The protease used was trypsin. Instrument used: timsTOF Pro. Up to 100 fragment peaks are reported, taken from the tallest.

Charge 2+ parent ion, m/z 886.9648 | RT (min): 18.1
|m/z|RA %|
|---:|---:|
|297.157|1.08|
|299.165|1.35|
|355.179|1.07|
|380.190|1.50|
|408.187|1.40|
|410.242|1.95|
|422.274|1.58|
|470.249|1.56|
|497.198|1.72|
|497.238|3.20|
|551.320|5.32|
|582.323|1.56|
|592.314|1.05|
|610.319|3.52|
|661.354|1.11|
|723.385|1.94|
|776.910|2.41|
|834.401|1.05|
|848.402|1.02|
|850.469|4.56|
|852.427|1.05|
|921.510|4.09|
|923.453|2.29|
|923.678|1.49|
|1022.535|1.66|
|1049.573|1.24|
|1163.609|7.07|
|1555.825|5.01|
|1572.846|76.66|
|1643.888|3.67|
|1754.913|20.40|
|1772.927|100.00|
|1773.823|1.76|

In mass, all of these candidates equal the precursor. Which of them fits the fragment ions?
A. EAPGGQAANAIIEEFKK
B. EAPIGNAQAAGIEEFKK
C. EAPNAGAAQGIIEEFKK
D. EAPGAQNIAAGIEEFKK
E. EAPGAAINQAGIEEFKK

Pick E, EAPGAAINQAGIEEFKK. The matched b and y ions number 4 for A, 8 for B, 4 for C, 8 for D and 12 for E.

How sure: 99%
Annotated peaks: precursor+ at 1772.927, y15+ at 1572.846, y10+ at 1163.609, y4+ at 551.320, y15-NH3+ at 1555.825, y7+ at 850.469, y8+ at 921.510, y16+ at 1643.888, b7+ at 610.319, b6+ at 497.238, b10+ at 923.453, int. PGAAI at 410.242, y3+ at 422.274, a7+ at 582.323, b5-H2O+ at 408.187, y9+ at 1049.573, int. APGA at 297.157, b7-H2O+ at 592.314, b9-H2O+ at 834.401, b9+ at 852.427